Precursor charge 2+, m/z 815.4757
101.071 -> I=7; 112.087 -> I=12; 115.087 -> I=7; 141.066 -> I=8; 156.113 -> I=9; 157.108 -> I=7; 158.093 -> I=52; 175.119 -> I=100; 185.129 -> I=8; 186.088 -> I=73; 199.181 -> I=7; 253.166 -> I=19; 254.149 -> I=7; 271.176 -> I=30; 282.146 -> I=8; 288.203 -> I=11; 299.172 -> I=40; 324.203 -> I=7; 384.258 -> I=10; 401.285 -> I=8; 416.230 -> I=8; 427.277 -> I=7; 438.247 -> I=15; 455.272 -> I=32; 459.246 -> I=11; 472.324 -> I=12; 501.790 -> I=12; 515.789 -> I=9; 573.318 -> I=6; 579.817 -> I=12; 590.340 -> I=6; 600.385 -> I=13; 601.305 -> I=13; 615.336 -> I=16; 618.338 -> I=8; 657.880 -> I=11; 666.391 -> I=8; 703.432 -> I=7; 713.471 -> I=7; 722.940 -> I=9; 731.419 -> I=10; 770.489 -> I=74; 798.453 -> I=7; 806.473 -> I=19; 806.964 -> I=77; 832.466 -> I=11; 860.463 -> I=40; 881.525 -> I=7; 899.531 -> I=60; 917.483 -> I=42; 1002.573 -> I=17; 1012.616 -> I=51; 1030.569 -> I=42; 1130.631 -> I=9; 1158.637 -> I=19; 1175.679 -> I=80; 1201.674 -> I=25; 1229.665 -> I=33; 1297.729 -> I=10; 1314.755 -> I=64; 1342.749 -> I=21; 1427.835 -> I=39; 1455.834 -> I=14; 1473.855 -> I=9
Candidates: {"NAIRYIEGLQALLR": "firm"}
Precursor error: +0.4 ppm
Intensity explained: 91%
Bonds covered: 12 of 13
Precursor neutral mass: 1628.937 Da
Order not fixed by the main ion series: N1-A2
Identified fragments:
175.119: y1
1175.679: y10
806.964: prec-NH3^2
770.489: y7
186.088: b2
1314.755: y11-NH3
899.531: y8
158.093: a2
1012.616: y9
1030.569: b9
917.483: b8
299.172: b3
860.463: b7
1427.835: y12-NH3
1229.665: b11
455.272: b4
271.176: a3
1201.674: a11
1342.749: b12
1158.637: b10
806.473: prec-H2O^2
1002.573: a9
615.336: b11^2
438.247: b4-NH3
1455.834: b13
601.305: b5-NH3
600.385: y5
472.324: y4
579.817: b10^2
112.087: immonium R-NH3
832.466: a7
459.246: b8^2
657.880: y11-NH3^2
288.203: y2
731.419: b6
384.258: y3-NH3
1130.631: a10
722.940: y12^2
515.789: b9^2
666.391: y11^2
282.146: b3-NH3
401.285: y3
618.338: b5
185.129: internal AI
101.071: immonium Q
157.108: y1-H2O
427.277: a4
713.471: y6
881.525: y8-H2O
590.340: a5

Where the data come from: The sample: run type: standard. The method of fragmentation was HCD. Sample: chemically synthesised peptides.